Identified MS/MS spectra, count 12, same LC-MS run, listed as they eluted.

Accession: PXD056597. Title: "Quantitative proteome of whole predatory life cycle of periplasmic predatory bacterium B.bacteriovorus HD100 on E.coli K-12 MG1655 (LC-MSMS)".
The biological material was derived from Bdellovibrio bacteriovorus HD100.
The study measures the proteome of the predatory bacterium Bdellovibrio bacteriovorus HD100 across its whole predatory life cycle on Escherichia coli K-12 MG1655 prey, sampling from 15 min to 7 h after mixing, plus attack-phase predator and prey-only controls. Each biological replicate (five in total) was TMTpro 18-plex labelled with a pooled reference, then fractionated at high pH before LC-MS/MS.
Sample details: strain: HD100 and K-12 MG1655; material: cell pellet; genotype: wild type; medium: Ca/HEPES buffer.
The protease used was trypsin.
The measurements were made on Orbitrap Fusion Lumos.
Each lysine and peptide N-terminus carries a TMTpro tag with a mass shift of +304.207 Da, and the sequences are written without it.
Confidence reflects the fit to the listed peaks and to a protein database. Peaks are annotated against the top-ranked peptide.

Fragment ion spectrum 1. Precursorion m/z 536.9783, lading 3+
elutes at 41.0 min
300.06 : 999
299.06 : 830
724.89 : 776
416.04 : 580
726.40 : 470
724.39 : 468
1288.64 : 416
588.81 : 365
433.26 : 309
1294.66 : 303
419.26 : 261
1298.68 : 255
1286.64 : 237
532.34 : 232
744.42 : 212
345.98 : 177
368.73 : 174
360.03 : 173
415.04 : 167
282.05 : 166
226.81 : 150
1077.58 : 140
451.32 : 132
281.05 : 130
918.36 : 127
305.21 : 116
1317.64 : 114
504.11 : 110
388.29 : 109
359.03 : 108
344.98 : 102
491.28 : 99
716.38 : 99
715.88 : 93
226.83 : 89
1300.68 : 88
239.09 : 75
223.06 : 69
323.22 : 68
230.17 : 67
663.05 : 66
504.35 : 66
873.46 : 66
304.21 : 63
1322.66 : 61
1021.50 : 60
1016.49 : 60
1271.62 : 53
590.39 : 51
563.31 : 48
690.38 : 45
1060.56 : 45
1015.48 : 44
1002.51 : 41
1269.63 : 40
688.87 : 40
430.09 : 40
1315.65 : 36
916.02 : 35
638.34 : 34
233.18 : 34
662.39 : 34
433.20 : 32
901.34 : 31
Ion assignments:
- y1, 451.32
- y2++, 304.21
- y3++, 368.73
- y4++, 433.26
- y6, 1077.58
- b1, 419.26
- b2, 532.34
- b4, 744.42
- b5, 873.46
- b6, 1002.51
- y2-NH3, 590.39
- y6-NH3, 1060.56
- a2, 504.35
- intact tag, 305.21
Peptide call: NLPDEERK (prob. 99%)
Calculated monoisotopic mass: 1607.9128 Da; Matched intensity: 18%; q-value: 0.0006; Order not fixed by the main ion series: P3-D4

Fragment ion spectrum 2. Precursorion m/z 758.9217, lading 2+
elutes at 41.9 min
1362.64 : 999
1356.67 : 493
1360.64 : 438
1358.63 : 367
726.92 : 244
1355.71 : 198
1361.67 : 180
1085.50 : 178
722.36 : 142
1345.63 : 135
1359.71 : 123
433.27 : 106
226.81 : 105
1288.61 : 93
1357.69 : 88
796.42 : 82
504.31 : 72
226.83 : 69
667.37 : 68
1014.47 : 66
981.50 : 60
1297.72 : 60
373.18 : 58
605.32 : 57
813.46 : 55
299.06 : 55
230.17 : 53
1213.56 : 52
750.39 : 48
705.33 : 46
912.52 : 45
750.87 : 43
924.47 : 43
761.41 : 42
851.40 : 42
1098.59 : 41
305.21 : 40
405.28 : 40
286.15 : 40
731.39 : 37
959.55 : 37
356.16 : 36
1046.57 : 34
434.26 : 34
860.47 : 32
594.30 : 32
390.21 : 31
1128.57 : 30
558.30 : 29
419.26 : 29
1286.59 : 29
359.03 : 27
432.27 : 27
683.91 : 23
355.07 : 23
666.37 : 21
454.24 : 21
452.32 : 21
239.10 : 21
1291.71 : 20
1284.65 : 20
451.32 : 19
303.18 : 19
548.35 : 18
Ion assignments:
- y2, 303.18
- y5, 558.30
- y8, 813.46
- y9, 912.52
- y11, 1098.59
- b1, 419.26
- b3, 605.32
- b5, 761.41
- b6, 860.47
- b7, 959.55
- b8, 1046.57
- y2-NH3, 286.15
- y4-NH3, 454.24
- y8-NH3, 796.42
- intact tag, 305.21
Peptide call: NGEVGVVSPAQR (prob. 90%)
Calculated monoisotopic mass: 1515.8330 Da; Matched intensity: 10%; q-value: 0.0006; Order not fixed by the main ion series: G2-E3, P9-A10, Q11-R12
Probable co-eluting peptide: QAYEQGFSQR (2+, m/z 759.39): y3 390.21, b2 504.31, y5 594.30, b3 667.37, y6 722.36, y7 851.40, b5 924.47, y8 1014.47, y9 1085.50, b7 1128.57

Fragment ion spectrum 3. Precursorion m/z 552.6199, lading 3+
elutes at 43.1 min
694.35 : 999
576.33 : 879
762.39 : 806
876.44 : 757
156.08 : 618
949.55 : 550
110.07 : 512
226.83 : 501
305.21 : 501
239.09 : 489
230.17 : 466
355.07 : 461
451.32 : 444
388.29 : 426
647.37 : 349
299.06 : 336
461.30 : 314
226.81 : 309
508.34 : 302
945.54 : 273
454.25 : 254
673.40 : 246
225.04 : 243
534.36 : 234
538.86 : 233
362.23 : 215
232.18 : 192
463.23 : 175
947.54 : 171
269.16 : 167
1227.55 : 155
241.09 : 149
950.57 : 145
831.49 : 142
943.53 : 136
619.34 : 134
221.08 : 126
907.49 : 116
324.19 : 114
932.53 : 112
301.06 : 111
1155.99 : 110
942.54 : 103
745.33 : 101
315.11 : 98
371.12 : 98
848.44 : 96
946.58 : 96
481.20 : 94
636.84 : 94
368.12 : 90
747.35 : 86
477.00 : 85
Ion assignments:
- y1, 156.08
- y2, 269.16
- b5, 907.49
- b5++, 454.25
- b8++, 636.84
- b9++, 694.35
- y4-H2O, 481.20
- Imm-H, 110.07
- intact tag, 305.21
Peptide call: YRPADIHDDLH (prob. 90%)
Calculated monoisotopic mass: 1654.8388 Da; Matched intensity: 22%; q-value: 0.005; Order not fixed by the main ion series: Y1-D5, I6-D8

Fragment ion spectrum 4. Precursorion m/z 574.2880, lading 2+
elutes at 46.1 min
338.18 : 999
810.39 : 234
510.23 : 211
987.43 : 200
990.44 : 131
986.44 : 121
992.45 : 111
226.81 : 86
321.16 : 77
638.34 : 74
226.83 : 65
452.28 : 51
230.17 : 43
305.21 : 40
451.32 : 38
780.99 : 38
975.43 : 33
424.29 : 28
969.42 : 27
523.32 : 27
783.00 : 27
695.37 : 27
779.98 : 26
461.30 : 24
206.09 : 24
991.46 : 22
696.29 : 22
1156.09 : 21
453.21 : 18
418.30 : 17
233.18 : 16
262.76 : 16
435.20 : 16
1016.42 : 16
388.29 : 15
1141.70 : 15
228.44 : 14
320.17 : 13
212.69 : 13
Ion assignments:
- y2, 338.18
- y3, 453.21
- y4, 510.23
- y6, 696.29
- b1, 452.28
- b2, 523.32
- b3, 638.34
- b4, 695.37
- b5, 810.39
- y2-H2O, 320.17
- y2-NH3, 321.16
- y3-H2O, 435.20
- a1, 424.29
- intact tag, 305.21
Peptide call: FADGDYR (prob. 98%)
Calculated monoisotopic mass: 1146.5630 Da; Matched intensity: 61%; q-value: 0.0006; Order not fixed by the main ion series: Y6-R7

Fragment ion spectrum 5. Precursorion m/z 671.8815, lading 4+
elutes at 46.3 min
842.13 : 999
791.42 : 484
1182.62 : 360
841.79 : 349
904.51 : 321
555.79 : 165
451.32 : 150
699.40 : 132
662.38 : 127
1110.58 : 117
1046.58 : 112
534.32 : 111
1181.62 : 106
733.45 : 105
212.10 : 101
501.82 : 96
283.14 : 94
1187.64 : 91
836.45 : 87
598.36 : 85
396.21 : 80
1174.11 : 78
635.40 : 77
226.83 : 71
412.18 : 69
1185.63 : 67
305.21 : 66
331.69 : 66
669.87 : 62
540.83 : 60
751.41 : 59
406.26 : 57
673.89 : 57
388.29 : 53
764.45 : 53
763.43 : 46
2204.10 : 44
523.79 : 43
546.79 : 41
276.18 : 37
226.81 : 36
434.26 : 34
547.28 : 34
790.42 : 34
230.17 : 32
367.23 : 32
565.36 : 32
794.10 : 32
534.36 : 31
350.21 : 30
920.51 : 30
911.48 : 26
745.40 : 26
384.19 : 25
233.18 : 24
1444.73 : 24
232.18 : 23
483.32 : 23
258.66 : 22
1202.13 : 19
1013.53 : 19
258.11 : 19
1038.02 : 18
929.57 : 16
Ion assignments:
- y1, 451.32
- y2, 565.36
- y4, 733.45
- y4++, 367.23
- y6++, 501.82
- y9++, 673.89
- b1, 434.26
- b3++, 483.32
- b4++, 540.83
- b6++, 669.87
- b14+++, 745.40
- b10-NH3++, 911.48
- a1, 406.26
- intact tag, 305.21
Peptide call: EVKDEETQDRLPANK (prob. 90%)
Calculated monoisotopic mass: 2683.4962 Da; Matched intensity: 14%; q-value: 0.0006; Order not fixed by the main ion series: V2-K3, T7-D9, R10-L11, P12-A13
Probable co-eluting peptide: TQQEIPNAETM[+15.9949]K (3+, m/z 672.03): b2 534.32, y2 598.36, b3 662.38, y3 699.40, b4 791.42, b5 904.51, y6 1013.53, y7 1110.58

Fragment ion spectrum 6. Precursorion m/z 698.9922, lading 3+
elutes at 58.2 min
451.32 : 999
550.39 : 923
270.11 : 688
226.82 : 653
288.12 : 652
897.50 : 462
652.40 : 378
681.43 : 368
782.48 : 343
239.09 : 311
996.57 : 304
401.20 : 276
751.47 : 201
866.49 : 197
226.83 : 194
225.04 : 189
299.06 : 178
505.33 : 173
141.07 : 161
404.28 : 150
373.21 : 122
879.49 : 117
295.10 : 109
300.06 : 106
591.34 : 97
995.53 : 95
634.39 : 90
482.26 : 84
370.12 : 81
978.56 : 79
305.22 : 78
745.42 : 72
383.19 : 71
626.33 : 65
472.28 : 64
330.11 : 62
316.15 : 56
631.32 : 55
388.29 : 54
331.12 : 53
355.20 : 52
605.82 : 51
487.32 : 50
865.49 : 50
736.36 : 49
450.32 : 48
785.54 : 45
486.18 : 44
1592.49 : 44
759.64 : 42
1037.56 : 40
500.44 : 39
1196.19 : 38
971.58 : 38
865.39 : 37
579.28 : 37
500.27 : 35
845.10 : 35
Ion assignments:
- b1, 404.28
- b2, 505.33
- b3, 652.40
- b4, 751.47
- b5, 866.49
- b6, 995.53
- y3-H2O, 331.12
- b2-H2O, 487.32
- b3-H2O, 634.39
- intact tag, 305.22
Peptide call: VTFVDENTSSSTSSNSE (prob. 90%)
Calculated monoisotopic mass: 2093.9561 Da; Matched intensity: 14%; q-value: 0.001; Order not fixed by the main ion series: N7-E17

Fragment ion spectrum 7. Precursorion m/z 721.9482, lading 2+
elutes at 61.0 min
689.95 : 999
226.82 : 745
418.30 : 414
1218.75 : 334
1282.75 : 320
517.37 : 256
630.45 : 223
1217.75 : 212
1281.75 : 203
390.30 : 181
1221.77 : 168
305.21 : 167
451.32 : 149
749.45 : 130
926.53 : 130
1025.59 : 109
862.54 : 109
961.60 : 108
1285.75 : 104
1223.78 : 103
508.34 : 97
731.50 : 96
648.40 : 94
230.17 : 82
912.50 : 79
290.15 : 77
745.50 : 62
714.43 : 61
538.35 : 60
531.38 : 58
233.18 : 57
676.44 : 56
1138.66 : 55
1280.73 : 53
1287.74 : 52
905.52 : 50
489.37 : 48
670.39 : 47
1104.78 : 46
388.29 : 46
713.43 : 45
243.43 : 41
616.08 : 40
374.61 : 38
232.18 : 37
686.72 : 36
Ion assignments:
- y1, 451.32
- y2, 508.34
- y6, 926.53
- y7, 1025.59
- b1, 418.30
- b2, 517.37
- b3, 630.45
- b4, 731.50
- y4-CH4SO, 648.40
- y5-CH4SO, 749.45
- y6-CH4SO, 862.54
- y7-CH4SO, 961.60
- a1, 390.30
- a2, 489.37
- prec-CH4SO++, 689.95
- prec-NH3++, 713.43
- intact tag, 305.21
Peptide call: IVLTGM[+15.9949]GK (prob. 99%)
Calculated monoisotopic mass: 1441.8824 Da; Matched intensity: 50%; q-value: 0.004; Order not fixed by the main ion series: G5-M6

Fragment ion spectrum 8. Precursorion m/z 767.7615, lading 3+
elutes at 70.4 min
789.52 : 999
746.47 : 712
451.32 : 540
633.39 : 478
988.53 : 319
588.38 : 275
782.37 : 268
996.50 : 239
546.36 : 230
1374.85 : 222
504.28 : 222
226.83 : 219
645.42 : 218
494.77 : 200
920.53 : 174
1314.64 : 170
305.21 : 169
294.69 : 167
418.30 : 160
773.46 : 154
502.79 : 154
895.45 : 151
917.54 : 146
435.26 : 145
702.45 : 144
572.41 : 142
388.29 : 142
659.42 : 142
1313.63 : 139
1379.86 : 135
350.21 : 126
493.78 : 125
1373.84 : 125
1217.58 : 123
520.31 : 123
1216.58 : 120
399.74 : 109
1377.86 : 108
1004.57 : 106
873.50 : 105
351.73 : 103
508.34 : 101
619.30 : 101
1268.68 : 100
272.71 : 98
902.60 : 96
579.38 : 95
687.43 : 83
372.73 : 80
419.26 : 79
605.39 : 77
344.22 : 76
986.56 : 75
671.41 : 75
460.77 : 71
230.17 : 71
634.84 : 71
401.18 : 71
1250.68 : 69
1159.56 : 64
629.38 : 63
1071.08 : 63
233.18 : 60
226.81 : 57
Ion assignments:
- y1, 451.32
- y2, 588.38
- y2++, 294.69
- y3, 659.42
- y4, 773.46
- y5, 920.53
- y5++, 460.77
- b1, 418.30
- b2, 546.36
- b3, 645.42
- b4, 702.45
- b6, 917.54
- b7, 1004.57
- b9, 1268.68
- b7-H2O, 986.56
- b9-H2O, 1250.68
- intact tag, 305.21
Peptide call: LQVGSQSYTIFNAHK (prob. 90%)
Calculated monoisotopic mass: 2300.2774 Da; Matched intensity: 28%; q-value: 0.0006; Order not fixed by the main ion series: S5-Q6, Y8-T9

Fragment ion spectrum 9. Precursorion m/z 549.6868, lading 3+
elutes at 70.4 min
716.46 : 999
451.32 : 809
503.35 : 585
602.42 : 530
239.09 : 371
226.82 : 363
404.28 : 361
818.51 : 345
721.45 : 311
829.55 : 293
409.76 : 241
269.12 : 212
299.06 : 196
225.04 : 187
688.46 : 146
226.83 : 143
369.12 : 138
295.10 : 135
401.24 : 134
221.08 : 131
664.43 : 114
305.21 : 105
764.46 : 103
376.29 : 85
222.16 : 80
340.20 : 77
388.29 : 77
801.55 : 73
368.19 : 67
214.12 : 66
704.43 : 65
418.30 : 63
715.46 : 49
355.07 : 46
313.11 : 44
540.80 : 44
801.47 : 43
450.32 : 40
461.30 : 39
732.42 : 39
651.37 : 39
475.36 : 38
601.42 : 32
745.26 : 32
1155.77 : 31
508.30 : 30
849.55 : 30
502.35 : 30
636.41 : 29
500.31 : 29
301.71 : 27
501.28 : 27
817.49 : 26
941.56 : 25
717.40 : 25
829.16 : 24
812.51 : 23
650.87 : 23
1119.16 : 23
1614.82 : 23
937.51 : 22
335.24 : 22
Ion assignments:
- y1, 451.32
- y3, 664.43
- y4, 721.45
- y5, 818.51
- y5++, 409.76
- b1, 404.28
- b2, 503.35
- b3, 602.42
- b4, 716.46
- b5, 829.55
- y4-NH3, 704.43
- y5-NH3, 801.47
- y5-NH3++, 401.24
- b5-NH3, 812.51
- a1, 376.29
- a2, 475.36
- a4, 688.46
- a5, 801.55
- internal-VN, 214.12
- internal-PGN, 269.12
- internal-PGNV, 368.19
- intact tag, 305.21
Peptide call: VVVNLPGNVK (prob. 99%)
Calculated monoisotopic mass: 1646.0376 Da; Matched intensity: 66%; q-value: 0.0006; Order not fixed by the main ion series: N8-V9

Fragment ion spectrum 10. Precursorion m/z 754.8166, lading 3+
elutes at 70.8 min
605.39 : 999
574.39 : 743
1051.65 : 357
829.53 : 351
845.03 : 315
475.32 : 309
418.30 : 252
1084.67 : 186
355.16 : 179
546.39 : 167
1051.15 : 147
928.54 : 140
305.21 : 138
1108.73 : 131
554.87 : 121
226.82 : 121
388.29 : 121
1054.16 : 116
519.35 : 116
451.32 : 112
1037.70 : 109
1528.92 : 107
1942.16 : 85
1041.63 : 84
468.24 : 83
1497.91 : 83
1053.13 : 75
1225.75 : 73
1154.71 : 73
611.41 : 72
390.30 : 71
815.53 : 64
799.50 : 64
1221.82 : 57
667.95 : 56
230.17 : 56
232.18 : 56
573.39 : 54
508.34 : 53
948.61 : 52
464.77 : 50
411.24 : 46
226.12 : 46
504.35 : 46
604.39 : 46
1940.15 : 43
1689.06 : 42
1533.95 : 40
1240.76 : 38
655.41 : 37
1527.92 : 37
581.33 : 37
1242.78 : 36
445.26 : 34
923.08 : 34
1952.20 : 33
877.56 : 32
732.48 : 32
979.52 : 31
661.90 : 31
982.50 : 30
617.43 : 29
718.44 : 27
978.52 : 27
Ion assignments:
- y1, 451.32
- y2, 508.34
- y3, 605.39
- y4, 1037.70
- y4++, 519.35
- y5, 1108.73
- y5++, 554.87
- y6, 1221.82
- y6++, 611.41
- y7++, 667.95
- y8++, 732.48
- y10, 1689.06
- y10++, 845.03
- y12++, 923.08
- b1, 418.30
- b2, 475.32
- b3, 574.39
- b5, 799.50
- b6, 928.54
- b7, 1041.63
- b8, 1154.71
- b9, 1225.75
- b10++, 829.53
- a1, 390.30
- a3, 546.39
- internal-PQ, 226.12
- internal-PQE, 355.16
- internal-PQEI, 468.24
- internal-AK, 504.35
- internal-PQEII, 581.33
- internal-IAK, 617.43
- intact tag, 305.21
Peptide call: IGVPQEIIAKPGK (prob. 99%)
Calculated monoisotopic mass: 2261.4293 Da; Matched intensity: 69%; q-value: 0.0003; Order not fixed by the main ion series: P4-Q5

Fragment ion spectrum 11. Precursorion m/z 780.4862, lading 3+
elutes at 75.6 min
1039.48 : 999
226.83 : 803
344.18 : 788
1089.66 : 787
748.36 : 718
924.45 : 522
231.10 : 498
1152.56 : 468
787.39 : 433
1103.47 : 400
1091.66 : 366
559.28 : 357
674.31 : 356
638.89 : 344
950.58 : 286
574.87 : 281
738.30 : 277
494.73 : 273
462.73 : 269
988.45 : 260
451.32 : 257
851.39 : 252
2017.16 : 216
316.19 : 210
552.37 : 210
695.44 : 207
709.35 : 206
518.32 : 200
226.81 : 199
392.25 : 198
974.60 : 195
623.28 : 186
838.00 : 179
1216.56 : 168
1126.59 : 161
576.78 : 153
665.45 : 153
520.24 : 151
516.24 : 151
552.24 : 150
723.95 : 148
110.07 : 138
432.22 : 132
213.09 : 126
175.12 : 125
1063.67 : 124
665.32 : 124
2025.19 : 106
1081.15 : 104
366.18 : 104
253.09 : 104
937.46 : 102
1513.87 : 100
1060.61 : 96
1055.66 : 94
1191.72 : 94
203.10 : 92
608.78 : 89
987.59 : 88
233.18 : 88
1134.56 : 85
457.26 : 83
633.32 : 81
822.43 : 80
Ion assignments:
- y1, 451.32
- y2, 552.37
- y3, 665.45
- y6, 950.58
- y7, 1063.67
- y8, 1191.72
- y12++, 974.60
- b1, 392.25
- b4++, 518.32
- b5++, 574.87
- b6++, 638.89
- b7++, 695.44
- b8++, 723.95
- b10++, 838.00
Peptide call: SPNKIQLGLDLTK (prob. 99%)
Calculated monoisotopic mass: 2338.4406 Da; Matched intensity: 18%; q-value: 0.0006; Order not fixed by the main ion series: P2-K4, L9-D10

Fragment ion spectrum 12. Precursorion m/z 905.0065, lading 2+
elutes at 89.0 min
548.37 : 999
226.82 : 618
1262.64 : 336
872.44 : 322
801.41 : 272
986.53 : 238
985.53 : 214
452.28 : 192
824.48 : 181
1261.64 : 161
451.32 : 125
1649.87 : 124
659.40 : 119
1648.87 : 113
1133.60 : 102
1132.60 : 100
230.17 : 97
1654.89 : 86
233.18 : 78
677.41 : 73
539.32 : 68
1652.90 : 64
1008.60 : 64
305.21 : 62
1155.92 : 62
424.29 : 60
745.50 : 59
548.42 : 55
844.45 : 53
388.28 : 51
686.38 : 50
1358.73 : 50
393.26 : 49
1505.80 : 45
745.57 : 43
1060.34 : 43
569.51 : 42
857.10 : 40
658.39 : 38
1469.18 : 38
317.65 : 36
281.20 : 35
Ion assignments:
- y1, 451.32
- y2, 548.37
- y3, 677.41
- y4, 824.48
- y6, 1008.60
- b1, 452.28
- b2, 539.32
- b3, 686.38
- b4, 801.41
- b5, 872.44
- b6, 985.53
- b7, 1132.60
- b8, 1261.64
- y3-H2O, 659.40
- a1, 424.29
- a3, 658.39
- a5, 844.45
- intact tag, 305.21
- b6 iso1, 986.53
- b7 iso1, 1133.60
Peptide call: FSFDAIFEPK (prob. 99%)
Calculated monoisotopic mass: 1808.0006 Da; Matched intensity: 62%; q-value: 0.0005; Order not fixed by the main ion series: none